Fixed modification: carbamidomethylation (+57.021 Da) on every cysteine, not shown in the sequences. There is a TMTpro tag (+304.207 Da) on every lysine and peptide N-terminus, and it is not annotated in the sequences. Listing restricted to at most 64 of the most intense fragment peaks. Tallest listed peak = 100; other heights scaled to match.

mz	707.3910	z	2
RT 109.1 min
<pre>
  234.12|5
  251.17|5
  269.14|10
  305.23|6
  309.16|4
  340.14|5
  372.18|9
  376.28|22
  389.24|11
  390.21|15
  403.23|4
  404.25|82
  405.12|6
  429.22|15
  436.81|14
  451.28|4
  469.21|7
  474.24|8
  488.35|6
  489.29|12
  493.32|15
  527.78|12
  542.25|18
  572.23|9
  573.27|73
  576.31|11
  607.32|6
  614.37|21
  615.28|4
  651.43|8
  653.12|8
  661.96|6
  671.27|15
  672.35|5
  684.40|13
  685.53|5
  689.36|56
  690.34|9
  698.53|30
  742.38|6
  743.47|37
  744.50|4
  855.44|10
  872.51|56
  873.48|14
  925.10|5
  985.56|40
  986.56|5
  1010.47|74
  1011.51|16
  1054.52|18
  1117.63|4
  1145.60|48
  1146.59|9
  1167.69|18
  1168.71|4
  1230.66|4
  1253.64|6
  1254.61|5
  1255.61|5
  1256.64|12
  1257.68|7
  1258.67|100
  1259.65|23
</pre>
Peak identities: b8 1258.67; b1 404.25; y8 1010.47; b5 872.51; b7 1145.60; b6 985.56; b4 743.47; precursor-H2O^2 698.53; b8+i 1259.65; a1 376.28; b3 614.37; y4 542.25; y8+i 1011.51; y5 671.27; y3 429.22; b5+i 873.48; y2 269.14; b7+i 1146.59; b1+i 405.12; y2-H2O 251.17; b6+i 986.56; y5+i 672.35; a8 1230.66; b4+i 744.50; a7 1117.63; b3+i 615.28
Call: VPLEELCLH
Estimated confidence: 99%
Other contenders: none
Modified residues: only the fixed ones | Monoisotopic mass: 1412.7658 Da | Matched intensity: 60% | Protein match: ATP-dependent RNA helicase DHX29 (DHX29, Q7Z478) | Precursor neutral mass: 1412.767 Da | Termini: one end was not made by the enzyme | Order not fixed by the main ion series: P2-L3

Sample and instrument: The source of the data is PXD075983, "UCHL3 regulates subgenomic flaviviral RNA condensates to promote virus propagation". Biological source: Homo sapiens. Proteolysis: trypsin. Peptides were fragmented with CID and the spectra were recorded on Q Exactive HF. Fragment tolerance: 0.5 m/z.